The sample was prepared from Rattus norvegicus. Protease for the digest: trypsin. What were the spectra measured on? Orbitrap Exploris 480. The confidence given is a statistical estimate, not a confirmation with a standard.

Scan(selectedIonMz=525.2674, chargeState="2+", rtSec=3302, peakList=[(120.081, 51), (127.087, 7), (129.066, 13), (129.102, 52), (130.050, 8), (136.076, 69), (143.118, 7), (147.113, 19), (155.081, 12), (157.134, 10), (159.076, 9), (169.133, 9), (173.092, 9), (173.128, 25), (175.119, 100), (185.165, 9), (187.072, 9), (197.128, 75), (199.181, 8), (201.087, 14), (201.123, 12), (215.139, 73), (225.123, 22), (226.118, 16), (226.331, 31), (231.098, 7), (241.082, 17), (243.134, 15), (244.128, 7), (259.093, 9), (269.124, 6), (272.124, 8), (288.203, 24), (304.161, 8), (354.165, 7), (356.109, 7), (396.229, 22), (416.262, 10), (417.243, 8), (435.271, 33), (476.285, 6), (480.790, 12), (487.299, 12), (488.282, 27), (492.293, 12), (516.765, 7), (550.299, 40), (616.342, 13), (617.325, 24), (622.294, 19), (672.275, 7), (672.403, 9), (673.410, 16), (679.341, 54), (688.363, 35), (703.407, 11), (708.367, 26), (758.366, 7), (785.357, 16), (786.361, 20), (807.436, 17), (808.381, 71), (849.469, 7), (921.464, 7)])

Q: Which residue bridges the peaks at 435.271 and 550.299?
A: Here the gap is 115.028, a match for aspartate (D) with its residue mass of 115.027.

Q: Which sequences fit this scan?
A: QELEDFLR, probability 0.95

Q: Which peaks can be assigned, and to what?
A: 175.12 (y(1)); 679.34 (y(5)); 120.08 (Imm-F); 550.30 (y(4)); 435.27 (y(3)); 288.20 (y(2)); 241.08 (b(2)-NH3); 921.46 (y(7)); 354.17 (b(3)-NH3)

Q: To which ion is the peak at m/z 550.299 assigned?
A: You are looking at y(4) at m/z 550.299, which corresponds to the last 4 residues (DFLR), charge 1+.

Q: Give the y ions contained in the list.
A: y1, y2, y3, y4, y5 and y7.

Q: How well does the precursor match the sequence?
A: The calculated value is m/z 525.2667, and the resulting error is +1.3 ppm.

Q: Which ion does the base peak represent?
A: m/z 175.119 is assigned as y(1), that is, the last residue (R), charge 1+.